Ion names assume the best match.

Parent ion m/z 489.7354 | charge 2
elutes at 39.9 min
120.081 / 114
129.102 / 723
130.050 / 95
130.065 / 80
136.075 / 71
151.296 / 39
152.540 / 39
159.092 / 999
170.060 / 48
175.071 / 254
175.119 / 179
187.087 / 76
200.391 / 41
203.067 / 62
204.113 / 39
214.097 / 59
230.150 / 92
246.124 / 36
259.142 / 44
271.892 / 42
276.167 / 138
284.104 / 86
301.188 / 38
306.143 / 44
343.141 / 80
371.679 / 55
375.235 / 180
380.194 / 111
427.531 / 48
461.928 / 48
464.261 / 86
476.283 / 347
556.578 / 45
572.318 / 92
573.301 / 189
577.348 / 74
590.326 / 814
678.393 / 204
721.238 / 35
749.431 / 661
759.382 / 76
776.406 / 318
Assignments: y1 (175.12) | y2 (276.17) | y3 (375.24) | y4 (476.28) | y5 (590.33) | y6 (776.41) | b2 (203.07) | y2-17 (259.14) | y5-18 (572.32) | y5-17 (573.30) | y6-17 (759.38) | y6-17(2+) (380.19) | a2 (175.07) | Imm-W (159.09)
Peptide call: DSWNTVTR - 0.99
Modified residues: none
Monoisotopic mass: 977.4567 Da
Error: -0.4 ppm
From protein: Uncharacterized protein LOC113497541 isoform X1 (LOC113497541, A0A7E5VXT7)
Position in protein: 66-73
Observed mass: 977.456 Da
Residues the ladder does not order: D1-S2

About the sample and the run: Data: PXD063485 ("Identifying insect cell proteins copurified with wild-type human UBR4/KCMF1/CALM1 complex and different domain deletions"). The analysed material came from Trichoplusia ni. Conditions of this sample: strain: High Five cells; material: purified recombinant human UBR4/KCMF1/CALM1 complex with copurified insect proteins; extract: HisTrap affinity and size-exclusion purification. The enzyme used for digestion was Asp-N. Mass spectrometer: Orbitrap Exploris 480. Fragmentation method: HCD.